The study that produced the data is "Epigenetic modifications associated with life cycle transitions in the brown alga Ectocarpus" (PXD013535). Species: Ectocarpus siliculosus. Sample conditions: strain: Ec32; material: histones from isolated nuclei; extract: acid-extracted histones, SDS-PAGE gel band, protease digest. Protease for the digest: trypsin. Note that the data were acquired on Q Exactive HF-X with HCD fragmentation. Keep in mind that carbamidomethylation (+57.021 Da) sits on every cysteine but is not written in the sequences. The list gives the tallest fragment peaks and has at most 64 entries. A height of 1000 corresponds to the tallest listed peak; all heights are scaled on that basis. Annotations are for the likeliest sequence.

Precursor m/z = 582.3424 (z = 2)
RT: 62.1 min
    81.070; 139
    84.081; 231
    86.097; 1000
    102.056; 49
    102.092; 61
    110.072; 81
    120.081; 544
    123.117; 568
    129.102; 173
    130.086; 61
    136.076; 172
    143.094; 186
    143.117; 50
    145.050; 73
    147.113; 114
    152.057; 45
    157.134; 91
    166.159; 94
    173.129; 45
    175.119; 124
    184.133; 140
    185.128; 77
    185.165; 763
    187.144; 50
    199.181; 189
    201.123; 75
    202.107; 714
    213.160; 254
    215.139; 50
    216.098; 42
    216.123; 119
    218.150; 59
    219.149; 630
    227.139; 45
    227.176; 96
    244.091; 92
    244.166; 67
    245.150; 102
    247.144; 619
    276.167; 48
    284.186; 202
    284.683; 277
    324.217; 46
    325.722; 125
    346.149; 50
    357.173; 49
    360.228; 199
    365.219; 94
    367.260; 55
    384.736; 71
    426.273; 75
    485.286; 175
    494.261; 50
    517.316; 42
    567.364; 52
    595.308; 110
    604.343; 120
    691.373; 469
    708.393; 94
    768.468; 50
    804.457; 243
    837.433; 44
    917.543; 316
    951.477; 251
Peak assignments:
- y1, 175.119
- y2, 276.167
- y6, 604.343
- y7, 691.373
- y8, 804.457
- y9, 917.543
- b2, 247.144
- b3, 360.228
- a2, 219.149
- imm(L/I), 86.097
- imm(F), 120.081
Assignment: FVLLSSAAVTR - 99%
PTMs: none | Theoretical neutral mass: 1162.6710 Da | Error: -0.7 ppm | Share of listed intensity explained: 38% | Backbone bonds with an ion: 6 of 10 | Organism: Ectocarpus siliculosus | Measured neutral mass: 1162.670 Da | Stretches of unproven order: F1-V2, S6-V9